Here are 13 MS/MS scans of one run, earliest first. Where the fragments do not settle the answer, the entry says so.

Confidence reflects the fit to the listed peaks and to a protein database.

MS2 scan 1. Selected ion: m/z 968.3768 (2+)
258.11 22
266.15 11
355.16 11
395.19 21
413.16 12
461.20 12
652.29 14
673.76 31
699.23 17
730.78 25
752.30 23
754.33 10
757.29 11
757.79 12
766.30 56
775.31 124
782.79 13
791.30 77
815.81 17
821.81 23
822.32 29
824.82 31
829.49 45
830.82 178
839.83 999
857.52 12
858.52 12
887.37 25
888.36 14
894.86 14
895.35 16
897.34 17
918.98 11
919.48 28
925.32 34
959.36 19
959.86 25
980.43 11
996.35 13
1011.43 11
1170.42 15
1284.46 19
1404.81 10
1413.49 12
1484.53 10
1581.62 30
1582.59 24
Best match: AADPPAENSSAPEAEQGGAE, carrying a calcium ion in place of two protons (+37.947 Da) at an undetermined site 0.40 or none of these 0.60
Peak labels:
ion	m/z
b3	258.11
b4	355.16
y5	461.20
b7	652.29
y9	925.32
precursor-H2O++	959.36
precursor-NH3++	959.86
y10	996.35
b11	1011.43
y12	1170.42
y13	1284.46
y14	1413.49
y15	1484.53
y16	1581.62

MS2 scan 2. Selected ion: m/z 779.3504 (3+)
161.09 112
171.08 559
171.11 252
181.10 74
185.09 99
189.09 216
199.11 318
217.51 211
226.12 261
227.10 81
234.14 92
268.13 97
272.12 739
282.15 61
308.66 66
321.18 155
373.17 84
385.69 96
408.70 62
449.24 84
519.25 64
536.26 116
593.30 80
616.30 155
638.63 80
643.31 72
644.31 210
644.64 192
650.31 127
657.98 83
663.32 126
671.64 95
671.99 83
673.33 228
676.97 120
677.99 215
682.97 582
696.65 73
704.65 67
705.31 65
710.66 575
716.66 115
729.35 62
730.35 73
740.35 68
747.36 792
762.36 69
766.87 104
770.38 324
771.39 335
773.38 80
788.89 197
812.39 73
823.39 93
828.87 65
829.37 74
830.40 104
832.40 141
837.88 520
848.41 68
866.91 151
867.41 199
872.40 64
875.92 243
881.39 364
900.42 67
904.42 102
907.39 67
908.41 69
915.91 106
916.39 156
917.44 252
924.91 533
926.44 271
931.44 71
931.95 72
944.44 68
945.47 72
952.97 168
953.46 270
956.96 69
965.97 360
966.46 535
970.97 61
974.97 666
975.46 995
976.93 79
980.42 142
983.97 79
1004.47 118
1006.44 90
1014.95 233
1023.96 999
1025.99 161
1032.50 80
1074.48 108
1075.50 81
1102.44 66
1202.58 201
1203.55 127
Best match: STTPTSSPFRATSTS(+79.97)PNSQSSK 0.95
Calculated mass: 2335.0329 Da | Protein's organism: Mus musculus | Residues whose order the peaks leave open: S1-T2, P4-T5, P8-T12, S13-S15, S21-K22
Peak labels:
ion	m/z
y3++	161.09
b2-H2O	171.08
int. TP-CO	171.11
int. TP-H2O	181.10
int. SP	185.09
b2	189.09
int. TP	199.11
y2	234.14
b3-H2O	272.12
y3	321.18
int. PTSS	373.17
y8-H3PO4++	408.70
y4	449.24
y5	536.26
y6	650.31
y19+++	682.97
y20+++	716.66
y7-H2O	729.35
y7	747.36
y15-H3PO4++	788.89
y15-H2O++	828.87
y15-NH3++	829.37
y16-H3PO4++	832.40
y15++	837.88
y17-H3PO4++	875.92
y16++	881.39
y17-H2O++	915.91
y17-NH3++	916.39
y9-H3PO4	917.44
y17++	924.91
y18-H3PO4++	926.44
y19-H3PO4++	974.97
y10-H3PO4	1004.47
y19-H2O++	1014.95
y19++	1023.96
y20++	1074.48
y10	1102.44

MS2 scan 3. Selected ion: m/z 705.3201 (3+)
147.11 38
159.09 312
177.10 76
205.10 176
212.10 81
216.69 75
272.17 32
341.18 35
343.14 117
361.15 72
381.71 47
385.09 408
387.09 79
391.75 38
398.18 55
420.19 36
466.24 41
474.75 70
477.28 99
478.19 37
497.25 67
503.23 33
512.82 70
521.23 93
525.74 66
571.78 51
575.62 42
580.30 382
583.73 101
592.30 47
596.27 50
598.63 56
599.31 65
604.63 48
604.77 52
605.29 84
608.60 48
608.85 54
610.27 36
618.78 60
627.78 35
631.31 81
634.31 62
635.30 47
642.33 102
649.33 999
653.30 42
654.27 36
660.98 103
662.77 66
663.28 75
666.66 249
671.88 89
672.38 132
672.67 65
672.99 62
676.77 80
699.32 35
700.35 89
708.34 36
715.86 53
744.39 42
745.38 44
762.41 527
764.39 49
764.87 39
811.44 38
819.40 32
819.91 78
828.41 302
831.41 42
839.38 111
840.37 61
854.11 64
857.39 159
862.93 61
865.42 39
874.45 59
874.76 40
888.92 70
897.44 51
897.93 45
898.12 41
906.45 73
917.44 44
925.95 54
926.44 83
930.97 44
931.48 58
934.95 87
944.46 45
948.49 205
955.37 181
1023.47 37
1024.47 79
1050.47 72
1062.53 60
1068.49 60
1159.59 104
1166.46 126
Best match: FGSS(+79.97)PQRDPNWIGDRSSK 0.95
Calculated mass: 2112.9378 Da | Protein's organism: Mus musculus | Residues whose order the peaks leave open: F1-G2, S3-S4, P5-Q6, R7-D8, R15-S17
Peak labels:
ion	m/z
y1	147.11
imm W	159.09
a2	177.10
b2	205.10
int. PN	212.10
b4-H3PO4	361.15
y7++	381.71
int. PNW	398.18
y8-NH3++	466.24
y8++	474.75
y4	477.28
b8++	478.19
int. PQRD	497.25
y10-NH3++	571.78
y10++	580.30
b10++	583.73
y5	592.30
b11-H3PO4++	627.78
y6-H2O	631.31
y6	649.33
b11++	676.77
precursor-H2O+++	699.32
int. PQRDPN	708.34
y12++	715.86
y7-H2O	744.39
y7-NH3	745.38
y7	762.41
y14-H2O++	819.40
y14-NH3++	819.91
y14++	828.41
b8-H3PO4	857.39
y15-H3PO4++	862.93
y16-H3PO4++	906.45
y17-H3PO4++	934.95
y8	948.49
b8	955.37
y9	1062.53
b10-H3PO4	1068.49
y10	1159.59
b10	1166.46

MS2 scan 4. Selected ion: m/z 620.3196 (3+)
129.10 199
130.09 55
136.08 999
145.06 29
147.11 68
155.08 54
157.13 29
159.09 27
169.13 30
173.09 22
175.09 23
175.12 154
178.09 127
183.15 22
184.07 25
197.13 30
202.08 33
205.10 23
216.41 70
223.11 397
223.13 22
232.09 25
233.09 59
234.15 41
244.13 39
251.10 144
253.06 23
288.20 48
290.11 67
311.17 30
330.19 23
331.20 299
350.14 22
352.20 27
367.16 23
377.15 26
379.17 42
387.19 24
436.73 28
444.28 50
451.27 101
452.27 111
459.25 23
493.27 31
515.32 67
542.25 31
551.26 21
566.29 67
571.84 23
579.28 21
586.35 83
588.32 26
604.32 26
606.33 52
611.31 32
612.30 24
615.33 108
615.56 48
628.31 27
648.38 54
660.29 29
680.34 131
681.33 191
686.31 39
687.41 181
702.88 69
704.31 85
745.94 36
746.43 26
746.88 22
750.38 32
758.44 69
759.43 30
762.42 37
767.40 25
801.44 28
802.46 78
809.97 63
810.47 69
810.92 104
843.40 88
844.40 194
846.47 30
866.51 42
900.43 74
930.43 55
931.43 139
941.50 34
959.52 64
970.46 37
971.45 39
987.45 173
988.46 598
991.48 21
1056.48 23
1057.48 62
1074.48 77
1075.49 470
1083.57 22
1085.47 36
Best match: AT(+79.97)PRPTPVNSATAALPSK 0.50 or ATPRPT(+79.97)PVNSATAALPSK 0.45
Protein's organism: Mus musculus
Peak labels, assuming the first:
ion	m/z
y1-H2O	129.10
y1-NH3	130.09
y1	147.11
b2-H3PO4	155.08
y2	234.15
b2	253.06
y3	331.20
b7-H3PO4++	352.20
y4	444.28
y5	515.32
b10-H2O++	542.25
b10++	551.26
y6	586.35
b12-H3PO4++	588.32
b6-H3PO4	606.33
b6-H2O	686.31
y7	687.41
b6	704.31
y15-H2O++	746.43
y8	758.44
b8-H3PO4	802.46
b8	900.43
y10-H2O	941.50
y10	959.52

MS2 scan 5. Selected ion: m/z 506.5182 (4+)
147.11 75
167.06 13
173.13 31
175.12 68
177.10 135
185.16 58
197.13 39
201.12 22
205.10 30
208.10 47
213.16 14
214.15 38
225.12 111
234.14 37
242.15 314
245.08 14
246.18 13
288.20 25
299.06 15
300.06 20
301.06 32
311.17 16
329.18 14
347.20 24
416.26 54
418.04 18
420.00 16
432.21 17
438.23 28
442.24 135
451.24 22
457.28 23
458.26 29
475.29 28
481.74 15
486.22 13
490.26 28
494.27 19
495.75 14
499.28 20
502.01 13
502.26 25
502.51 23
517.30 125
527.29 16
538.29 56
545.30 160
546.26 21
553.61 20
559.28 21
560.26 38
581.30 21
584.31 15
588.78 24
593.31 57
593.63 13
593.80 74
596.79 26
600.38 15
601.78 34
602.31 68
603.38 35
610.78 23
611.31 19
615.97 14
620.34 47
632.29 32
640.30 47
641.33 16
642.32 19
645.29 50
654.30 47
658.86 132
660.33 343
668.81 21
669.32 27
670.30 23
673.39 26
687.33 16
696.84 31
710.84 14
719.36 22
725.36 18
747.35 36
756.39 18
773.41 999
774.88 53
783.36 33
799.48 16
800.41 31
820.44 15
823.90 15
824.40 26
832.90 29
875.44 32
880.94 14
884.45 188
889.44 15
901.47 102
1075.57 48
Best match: VLNGNQQVVETSLKQTVK and a calcium ion in place of two protons (+37.947 Da), position not fixed by the fragments 0.30 or none of these 0.70
Peak labels:
ion	m/z
y1	147.11
a2	185.16
b2	213.16
y2	246.18
y4-H2O	457.28
y4-NH3	458.26
y4	475.29
precursor-H2O++++	502.01
precursor-NH3++++	502.26
precursor-NH3++++ M+1	502.51
y5	603.38
b14++	774.88
b16-NH3++	880.94
b16++	889.44

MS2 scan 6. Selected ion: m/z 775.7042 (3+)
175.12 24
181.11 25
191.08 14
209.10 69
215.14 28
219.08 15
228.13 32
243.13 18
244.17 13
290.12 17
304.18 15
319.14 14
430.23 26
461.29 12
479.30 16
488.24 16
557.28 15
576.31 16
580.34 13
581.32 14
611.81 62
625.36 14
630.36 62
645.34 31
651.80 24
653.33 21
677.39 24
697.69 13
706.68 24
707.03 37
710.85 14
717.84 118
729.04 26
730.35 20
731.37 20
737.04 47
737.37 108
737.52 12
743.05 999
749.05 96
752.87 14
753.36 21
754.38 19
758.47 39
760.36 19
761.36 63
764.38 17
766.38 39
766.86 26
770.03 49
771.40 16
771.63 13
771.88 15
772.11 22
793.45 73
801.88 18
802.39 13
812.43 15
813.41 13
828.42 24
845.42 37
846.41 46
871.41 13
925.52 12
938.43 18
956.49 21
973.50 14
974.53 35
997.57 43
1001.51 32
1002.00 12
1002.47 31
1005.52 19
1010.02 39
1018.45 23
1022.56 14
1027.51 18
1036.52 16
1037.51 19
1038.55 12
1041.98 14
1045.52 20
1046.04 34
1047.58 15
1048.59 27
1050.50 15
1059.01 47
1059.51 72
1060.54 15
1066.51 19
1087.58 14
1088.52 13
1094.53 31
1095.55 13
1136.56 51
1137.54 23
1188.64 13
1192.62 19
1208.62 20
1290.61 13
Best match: HAIFRVS(+79.97)PDRQSSWQFQR 0.60 or none of these 0.40
Peak labels:
ion	m/z
y1	175.12
a2	181.11
b2	209.10
b3-H2O	304.18
b10-H3PO4++	581.32
y9++	611.81
b5	625.36
b11-H3PO4++	645.34
y11++	717.84
precursor-H3PO4+++	743.05
y5	764.38
precursor-NH3+++	770.03
b7-H3PO4	793.45
y15++	1002.47
b9-H3PO4	1005.52
y16-H3PO4++	1010.02
y16-NH3++	1050.50
y16++	1059.01
y16++ M+1	1059.51
y8	1066.51
y17++	1094.53

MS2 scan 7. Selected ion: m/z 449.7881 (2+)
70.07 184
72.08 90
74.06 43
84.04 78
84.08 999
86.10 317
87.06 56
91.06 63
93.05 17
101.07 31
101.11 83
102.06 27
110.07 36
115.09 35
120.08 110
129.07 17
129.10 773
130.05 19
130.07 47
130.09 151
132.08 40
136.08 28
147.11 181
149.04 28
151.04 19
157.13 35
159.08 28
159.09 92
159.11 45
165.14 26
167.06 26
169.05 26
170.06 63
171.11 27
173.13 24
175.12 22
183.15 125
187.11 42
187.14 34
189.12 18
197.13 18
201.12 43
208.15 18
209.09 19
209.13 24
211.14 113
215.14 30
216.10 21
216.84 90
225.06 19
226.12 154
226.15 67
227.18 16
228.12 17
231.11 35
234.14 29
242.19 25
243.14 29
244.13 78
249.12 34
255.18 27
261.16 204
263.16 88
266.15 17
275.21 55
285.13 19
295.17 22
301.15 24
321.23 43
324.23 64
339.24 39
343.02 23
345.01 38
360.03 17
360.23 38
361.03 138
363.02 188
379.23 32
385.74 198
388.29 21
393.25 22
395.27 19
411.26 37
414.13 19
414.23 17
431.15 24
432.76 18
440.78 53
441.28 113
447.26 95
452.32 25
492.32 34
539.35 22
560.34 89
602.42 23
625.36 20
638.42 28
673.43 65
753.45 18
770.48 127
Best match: KPLLSVNK 0.99
Calculated mass: 897.5648 Da | Protein's organism: Mus musculus | Residues whose order the peaks leave open: none
Peak labels:
ion	m/z
imm P	70.07
imm V	72.08
imm K-NH3	84.08
imm L/I	86.10
imm N	87.06
a1	101.11
y1-H2O	129.10
y1-NH3	130.09
y1	147.11
b2-H2O	208.15
b2-NH3	209.13
b2	226.15
y2-H2O	243.14
y2-NH3	244.13
y2	261.16
int. SVN	301.15
b3-H2O	321.23
int. PLL	324.23
b3	339.24
y3	360.23
y7++	385.74
int. PLLS	411.26
int. LSVN	414.23
precursor-H2O++	440.78
precursor-NH3++	441.28
y4	447.26
b4	452.32
b5	539.35
y5	560.34
b6	638.42
y6	673.43
y7-NH3	753.45
y7	770.48

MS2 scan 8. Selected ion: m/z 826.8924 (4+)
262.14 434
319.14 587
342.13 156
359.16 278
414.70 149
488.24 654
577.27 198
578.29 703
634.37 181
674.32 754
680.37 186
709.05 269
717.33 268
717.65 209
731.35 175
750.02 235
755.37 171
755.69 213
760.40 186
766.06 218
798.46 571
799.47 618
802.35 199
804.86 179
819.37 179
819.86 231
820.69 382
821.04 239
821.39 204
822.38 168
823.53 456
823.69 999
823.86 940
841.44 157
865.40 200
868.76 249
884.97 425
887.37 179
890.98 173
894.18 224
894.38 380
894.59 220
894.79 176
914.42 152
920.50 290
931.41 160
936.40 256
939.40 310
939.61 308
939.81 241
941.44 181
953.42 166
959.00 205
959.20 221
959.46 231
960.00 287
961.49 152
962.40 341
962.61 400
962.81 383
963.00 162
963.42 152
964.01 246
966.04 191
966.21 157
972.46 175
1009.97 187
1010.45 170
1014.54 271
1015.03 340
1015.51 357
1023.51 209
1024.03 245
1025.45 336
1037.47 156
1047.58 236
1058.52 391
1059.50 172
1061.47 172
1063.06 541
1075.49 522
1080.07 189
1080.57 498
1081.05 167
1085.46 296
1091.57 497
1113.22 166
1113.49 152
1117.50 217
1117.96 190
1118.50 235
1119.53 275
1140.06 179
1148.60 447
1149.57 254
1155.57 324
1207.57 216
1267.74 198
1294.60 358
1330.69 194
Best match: VRIEAENEKSVPQEEEIMPPSSLPSNNSR plus a calcium ion in place of two protons (+37.947 Da), site not determined 0.40 or none of these 0.60
Peak labels:
ion	m/z
y5	577.27
y11++	578.29
y6	674.32
b6-H2O	680.37
b18+++	717.33
precursor-H2O++++	822.38
y25+++	936.40
b16++	953.42
b17++	1009.97
y18++	1025.45
y10	1058.52
b18++	1075.49
y20++	1118.50
y11	1155.57

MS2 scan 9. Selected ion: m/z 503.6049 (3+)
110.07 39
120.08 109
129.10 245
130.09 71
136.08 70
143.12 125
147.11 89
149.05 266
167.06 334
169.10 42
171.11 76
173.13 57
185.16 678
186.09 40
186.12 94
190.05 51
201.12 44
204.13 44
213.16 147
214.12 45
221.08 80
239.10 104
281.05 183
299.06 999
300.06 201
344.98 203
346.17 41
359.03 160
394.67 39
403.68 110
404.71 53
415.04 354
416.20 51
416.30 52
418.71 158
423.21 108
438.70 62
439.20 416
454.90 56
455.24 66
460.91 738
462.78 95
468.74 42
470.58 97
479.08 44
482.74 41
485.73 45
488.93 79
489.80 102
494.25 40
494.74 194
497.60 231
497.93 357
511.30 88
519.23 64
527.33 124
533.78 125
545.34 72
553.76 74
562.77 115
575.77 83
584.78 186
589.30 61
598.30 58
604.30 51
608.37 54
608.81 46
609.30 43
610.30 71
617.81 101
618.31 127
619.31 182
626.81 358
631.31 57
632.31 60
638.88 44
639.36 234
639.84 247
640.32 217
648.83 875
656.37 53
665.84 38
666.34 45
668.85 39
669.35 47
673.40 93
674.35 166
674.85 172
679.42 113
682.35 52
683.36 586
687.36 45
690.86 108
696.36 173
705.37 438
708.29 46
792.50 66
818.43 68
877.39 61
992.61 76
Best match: VLTELLEQERLK, carrying a calcium ion in place of two protons (+37.947 Da) at an undetermined site 0.90
Protein's organism: Mus musculus
Peak labels:
ion	m/z
y1-H2O	129.10
y1-NH3	130.09
y1	147.11
a2	185.16
b2	213.16
y3	416.30
y11+++	470.58
precursor-H2O+++	497.60
precursor-NH3+++	497.93
y4-H2O	527.33
y8++	533.78
y4	545.34
y9-H2O++	589.30
y9++	598.30
y10-NH3++	640.32
y10++	648.83
y5-NH3	656.37
y5	673.40
y11-H2O++	696.36
y11++	705.37

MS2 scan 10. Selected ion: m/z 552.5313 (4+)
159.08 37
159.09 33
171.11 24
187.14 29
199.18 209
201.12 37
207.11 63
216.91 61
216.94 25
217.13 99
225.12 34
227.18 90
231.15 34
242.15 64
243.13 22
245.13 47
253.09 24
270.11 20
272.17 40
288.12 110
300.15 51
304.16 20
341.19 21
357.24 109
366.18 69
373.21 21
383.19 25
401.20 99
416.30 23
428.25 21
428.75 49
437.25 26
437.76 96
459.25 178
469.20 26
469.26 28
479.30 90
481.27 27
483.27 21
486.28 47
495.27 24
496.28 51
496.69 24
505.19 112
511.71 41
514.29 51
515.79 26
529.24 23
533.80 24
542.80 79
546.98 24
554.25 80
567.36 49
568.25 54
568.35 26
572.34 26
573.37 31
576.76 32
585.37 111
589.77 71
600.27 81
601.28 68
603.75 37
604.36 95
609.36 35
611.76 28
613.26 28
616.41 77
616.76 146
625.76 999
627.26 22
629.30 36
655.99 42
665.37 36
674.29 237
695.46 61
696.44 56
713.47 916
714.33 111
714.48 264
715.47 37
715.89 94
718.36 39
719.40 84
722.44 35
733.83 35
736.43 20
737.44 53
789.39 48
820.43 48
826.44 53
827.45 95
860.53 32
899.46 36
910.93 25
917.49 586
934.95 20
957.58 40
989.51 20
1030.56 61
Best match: LQPSSSPETGLDPFPSRILK plus a calcium ion in place of two protons (+37.947 Da), site not determined 0.40 or none of these 0.60
Peak labels:
ion	m/z
y3++	187.14
b2-NH3	225.12
b2	242.15
y6++	357.24
y8++	479.30
y5	616.41
y18+++	655.99
y6-NH3	696.44
y6	713.47
y7	860.53
y8	957.58

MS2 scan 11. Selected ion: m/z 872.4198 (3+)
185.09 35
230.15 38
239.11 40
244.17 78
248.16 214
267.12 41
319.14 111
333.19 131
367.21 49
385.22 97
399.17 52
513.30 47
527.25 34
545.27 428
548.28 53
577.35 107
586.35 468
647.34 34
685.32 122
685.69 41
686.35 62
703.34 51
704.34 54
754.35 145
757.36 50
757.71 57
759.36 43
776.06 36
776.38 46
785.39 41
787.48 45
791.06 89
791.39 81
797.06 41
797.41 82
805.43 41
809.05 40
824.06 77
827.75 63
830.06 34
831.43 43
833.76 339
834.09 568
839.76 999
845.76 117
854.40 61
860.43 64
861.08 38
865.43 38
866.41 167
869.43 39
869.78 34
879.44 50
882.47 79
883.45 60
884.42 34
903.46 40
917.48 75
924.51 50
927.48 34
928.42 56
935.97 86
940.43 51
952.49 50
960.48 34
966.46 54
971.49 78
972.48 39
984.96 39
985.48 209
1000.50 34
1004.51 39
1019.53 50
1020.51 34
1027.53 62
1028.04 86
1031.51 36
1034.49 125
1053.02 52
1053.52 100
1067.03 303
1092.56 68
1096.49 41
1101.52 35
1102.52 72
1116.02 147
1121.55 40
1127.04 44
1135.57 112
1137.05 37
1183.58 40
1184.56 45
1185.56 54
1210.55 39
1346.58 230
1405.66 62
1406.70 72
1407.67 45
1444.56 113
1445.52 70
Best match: GLERNDS(+79.97)WGSFDLRAAIVYHTK 0.85 or none of these 0.15
Calculated mass: 2614.2330 Da | Protein's organism: Mus musculus | Residues whose order the peaks leave open: G1-D6, W8-D12, L13-A16, T21-K22
Peak labels:
ion	m/z
y2-H2O	230.15
int. HT	239.11
y2	248.16
y3-H2O	367.21
y3	385.22
y4	548.28
y10-H2O++	577.35
y10++	586.35
y5	647.34
b6	685.32
b7-H3PO4	754.35
precursor-H3PO4+++	839.76
precursor-H2O+++	866.41
y15++	882.47
b16++	928.42
b17-H3PO4++	935.97
b8-H3PO4	940.43
b17++	984.96
b18-H3PO4++	985.48
y18-H3PO4++	1031.51
b18++	1034.49
b19-H3PO4++	1067.03
b19++	1116.02
b20-H3PO4++	1135.57
b20++	1184.56
b12-H3PO4	1346.58
b12	1444.56

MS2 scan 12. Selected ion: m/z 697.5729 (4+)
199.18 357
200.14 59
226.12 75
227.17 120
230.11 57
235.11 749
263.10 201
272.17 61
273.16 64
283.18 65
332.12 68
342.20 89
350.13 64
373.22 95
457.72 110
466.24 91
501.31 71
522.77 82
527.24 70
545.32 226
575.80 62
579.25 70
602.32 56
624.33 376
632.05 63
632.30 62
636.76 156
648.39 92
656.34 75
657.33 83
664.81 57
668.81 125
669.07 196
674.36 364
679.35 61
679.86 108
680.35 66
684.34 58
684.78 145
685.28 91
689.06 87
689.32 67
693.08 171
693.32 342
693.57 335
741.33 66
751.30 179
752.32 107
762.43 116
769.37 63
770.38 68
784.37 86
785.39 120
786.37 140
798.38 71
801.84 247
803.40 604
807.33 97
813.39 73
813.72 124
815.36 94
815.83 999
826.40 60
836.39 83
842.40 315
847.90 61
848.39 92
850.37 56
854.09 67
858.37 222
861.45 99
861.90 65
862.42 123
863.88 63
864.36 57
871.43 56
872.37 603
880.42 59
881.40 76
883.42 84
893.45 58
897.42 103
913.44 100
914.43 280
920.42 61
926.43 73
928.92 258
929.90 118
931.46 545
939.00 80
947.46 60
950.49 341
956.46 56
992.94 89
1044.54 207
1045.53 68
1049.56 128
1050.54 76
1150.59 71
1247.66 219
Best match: DFSALESQLQDTQELLQEENRQK and a calcium ion in place of two protons (+37.947 Da), position not fixed by the fragments 0.40 or none of these 0.60
Peak labels:
ion	m/z
a2	235.11
b2	263.10
y4++	273.16
b3-H2O	332.12
b3	350.13
y7-NH3++	457.72
y7++	466.24
y8++	522.77
y4	545.32
y21++++	632.05
y21++++ M+1	632.30
y5-H2O	656.34
y5-NH3	657.33
y22++++	668.81
y22++++ M+1	669.07
y5	674.36
precursor-NH3++++	693.32
precursor-NH3++++ M+1	693.57
y6-H2O	785.39
y6-NH3	786.37
y6	803.40
y20+++	813.39
y20+++ M+1	813.72
y21+++	842.40
y14-NH3++	871.43
y7-H2O	913.44
y7-NH3	914.43
y7	931.46
y8	1044.54

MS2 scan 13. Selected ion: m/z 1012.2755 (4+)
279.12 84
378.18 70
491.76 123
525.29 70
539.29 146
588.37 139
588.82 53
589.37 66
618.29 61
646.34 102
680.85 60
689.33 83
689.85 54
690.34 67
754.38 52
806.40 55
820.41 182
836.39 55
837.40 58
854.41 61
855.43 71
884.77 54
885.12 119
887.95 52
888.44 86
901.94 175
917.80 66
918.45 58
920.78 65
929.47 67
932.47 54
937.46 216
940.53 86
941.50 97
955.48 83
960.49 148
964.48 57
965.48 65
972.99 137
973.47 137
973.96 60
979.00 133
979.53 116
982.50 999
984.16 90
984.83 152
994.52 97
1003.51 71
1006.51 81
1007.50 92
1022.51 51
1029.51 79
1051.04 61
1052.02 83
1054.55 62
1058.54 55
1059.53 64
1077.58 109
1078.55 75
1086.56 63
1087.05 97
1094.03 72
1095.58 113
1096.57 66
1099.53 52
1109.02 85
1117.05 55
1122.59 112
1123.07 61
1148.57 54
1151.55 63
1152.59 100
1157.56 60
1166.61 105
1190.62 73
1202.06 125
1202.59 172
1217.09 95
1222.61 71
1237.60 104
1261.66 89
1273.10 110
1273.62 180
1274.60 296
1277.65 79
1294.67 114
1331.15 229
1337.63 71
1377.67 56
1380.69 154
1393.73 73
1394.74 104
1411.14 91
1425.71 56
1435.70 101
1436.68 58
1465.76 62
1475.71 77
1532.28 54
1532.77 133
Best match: AALQDLTRAHVDSFNYAALEGLSHAVQAIPPFEFAFK isolated at M+1 0.98
Calculated mass: 4044.0534 Da | Protein's organism: Mus musculus | Residues whose order the peaks leave open: A1-R8, F14-N15, G21-S23, H24-A25, P30-K37
Peak labels:
ion	m/z
y8++	491.76
b10++	539.29
b11++	588.82
int. PPFEF	618.29
b12++	646.34
b13-H2O++	680.85
int. PPFEFA	689.33
b13++	689.85
b14-H2O++	754.38
b15++	820.41
b25+++	884.77
b16++	901.94
b26+++	917.80
b17++	937.46
b9	940.53
b27+++	960.49
y8-H2O	964.48
y8-NH3	965.48
b18++	972.99
y8	982.50
b28+++	984.16
y18++	994.52
b19++	1029.51
y19++	1051.04
y29+++	1059.53
b10	1077.58
y9-NH3	1078.55
y20++	1086.56
y20++ M+1	1087.05
b20++	1094.03
y9	1095.58
y10	1166.61
b23++	1222.61
y11-NH3	1277.65
y11	1294.67
y25++	1377.67
y12	1393.73
y12 M+1	1394.74
y27-H2O++	1475.71
b29++	1532.28
b29++ M+1	1532.77

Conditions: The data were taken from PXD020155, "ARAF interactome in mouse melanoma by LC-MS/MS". The sample was prepared from Mus musculus. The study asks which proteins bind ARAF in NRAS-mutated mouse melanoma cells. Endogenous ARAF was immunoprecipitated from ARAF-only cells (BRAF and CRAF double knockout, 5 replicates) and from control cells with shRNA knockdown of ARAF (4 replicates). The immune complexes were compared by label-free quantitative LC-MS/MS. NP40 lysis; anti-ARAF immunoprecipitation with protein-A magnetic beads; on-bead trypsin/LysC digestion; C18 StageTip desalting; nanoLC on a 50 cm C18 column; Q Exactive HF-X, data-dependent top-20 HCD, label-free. Conditions of this sample: strain: NRAS-mutated mouse melanoma cells; material: cultured melanoma cells; medium: HAM F-12 with 10% fetal bovine serum; extract: anti-ARAF immunoprecipitation, on-bead tryptic digest. Enzyme: trypsin. Instrument: Q Exactive HF-X (fragmentation by HCD).